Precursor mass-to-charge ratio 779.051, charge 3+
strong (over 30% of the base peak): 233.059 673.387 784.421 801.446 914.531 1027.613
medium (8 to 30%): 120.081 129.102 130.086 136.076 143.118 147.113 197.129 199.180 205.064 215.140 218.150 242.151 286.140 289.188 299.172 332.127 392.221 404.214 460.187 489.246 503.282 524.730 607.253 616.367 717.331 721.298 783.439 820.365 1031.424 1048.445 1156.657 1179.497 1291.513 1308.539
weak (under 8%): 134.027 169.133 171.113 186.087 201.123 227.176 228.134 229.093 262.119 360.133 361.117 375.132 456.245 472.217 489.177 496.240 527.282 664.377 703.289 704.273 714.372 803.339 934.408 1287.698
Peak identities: -
Potential peptides: unidentified
Observed mass: 2334.131 Da

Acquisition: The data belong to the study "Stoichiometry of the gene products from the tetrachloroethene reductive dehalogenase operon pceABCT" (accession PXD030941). Taxonomy: Dehalobacter restrictus. Enzymatic digestion was performed using trypsin. The measurements used Orbitrap Exploris 480 as the mass spectrometer and HCD for fragmentation.